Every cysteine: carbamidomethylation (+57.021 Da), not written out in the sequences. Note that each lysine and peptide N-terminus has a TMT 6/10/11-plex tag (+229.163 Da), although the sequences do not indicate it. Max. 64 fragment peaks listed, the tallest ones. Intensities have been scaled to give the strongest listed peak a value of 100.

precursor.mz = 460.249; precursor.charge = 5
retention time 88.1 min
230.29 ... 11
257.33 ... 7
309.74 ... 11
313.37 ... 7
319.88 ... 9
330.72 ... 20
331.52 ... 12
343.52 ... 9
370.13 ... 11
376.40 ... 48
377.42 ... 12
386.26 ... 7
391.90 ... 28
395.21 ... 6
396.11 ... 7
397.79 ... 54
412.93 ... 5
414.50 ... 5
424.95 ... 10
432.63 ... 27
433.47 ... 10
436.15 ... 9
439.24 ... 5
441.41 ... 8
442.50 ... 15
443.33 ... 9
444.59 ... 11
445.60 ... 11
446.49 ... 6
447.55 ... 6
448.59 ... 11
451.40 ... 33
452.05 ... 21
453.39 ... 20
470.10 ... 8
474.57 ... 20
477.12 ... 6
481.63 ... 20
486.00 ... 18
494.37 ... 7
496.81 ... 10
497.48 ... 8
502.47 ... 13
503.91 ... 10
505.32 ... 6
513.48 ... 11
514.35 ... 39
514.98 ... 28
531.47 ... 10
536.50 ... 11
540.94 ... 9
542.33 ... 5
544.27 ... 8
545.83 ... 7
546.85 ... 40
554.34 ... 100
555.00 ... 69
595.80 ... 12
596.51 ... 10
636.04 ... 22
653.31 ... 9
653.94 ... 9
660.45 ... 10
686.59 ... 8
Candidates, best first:
- HRDILQDYTHEFHK | high, 99%
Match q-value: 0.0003; Protein match: Golgi SNAP receptor complex member 1 (GOSR1, O95249); Location: 111-124; Taxon: Homo sapiens; Precursor neutral mass: 2296.209 Da; Order taken from the database: H1-D3, I4-Q6
Assigned peaks: 376.40: y1 | 513.48: y2 | 257.33: y2++ | 660.45: y3 | 395.21: y4++ | 514.35: y6++ | 397.79: y7+++ | 653.31: y8++ | 319.88: b3++ | 496.81: b6++ | 636.04: b8++ | 686.59: b9++ | 546.85: b11+++ | 505.32: b2-H2O | 554.34: b7++ or y11+++ | 595.80: y7++ or b12+++ | 377.42: y1 iso1

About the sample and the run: The specimen is from Homo sapiens. Proteins were subjected to digestion with trypsin. Tandem mass spectra were obtained on Orbitrap Fusion Lumos by means of CID fragmentation. MS2 resolution: low (0.5 m/z tolerance).